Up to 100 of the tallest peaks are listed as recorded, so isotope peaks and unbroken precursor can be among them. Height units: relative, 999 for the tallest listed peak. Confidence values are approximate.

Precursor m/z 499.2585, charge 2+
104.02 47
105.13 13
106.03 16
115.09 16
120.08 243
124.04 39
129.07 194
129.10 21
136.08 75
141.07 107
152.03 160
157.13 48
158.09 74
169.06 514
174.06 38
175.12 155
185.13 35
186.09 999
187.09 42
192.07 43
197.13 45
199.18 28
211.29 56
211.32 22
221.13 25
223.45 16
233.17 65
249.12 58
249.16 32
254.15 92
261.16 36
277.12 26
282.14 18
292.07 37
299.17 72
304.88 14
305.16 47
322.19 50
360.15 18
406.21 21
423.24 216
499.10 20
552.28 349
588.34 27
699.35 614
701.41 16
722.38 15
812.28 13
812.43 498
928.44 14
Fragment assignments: 175.12 [y1 +R], 322.19 [y2 +F], 423.24 [y3 +T], 552.28 [y4 +E], 699.35 [y5 +F], 812.43 [y6 +L], 186.09 [b2 +GQ], 299.17 [b3 +L], 305.16 [y2-17], 406.21 [y3-17], 169.06 [b2-17], 282.14 [b3-17], 158.09 [a2], 221.13 [internal TF-28], 233.17 [internal LF-28], 249.12 [internal TF], 261.16 [internal LF], 277.12 [internal FE], 120.08 [imm. F], 187.09 [b2 M+1]
Putative peptide: GQLFETFR
Assignment confidence: 0.99
Could also be: none close
Formula: C46H68N12O13 | Backbone bonds with an ion: 6 of 7 | Protein match: NAD kinase 1 (ppnKA, O31612) | Position in protein: 141-148 | Protein's organism: Bacillus subtilis | Observed mass: 996.502 Da | Stretches of unproven order: G1-Q2

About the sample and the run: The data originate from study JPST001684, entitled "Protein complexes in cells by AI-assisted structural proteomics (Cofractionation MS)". Taxonomy: Bacillus subtilis subsp. subtilis str. 168. Experimental condition: strain: 168. Cleavage enzyme: trypsin. MS used: Q Exactive.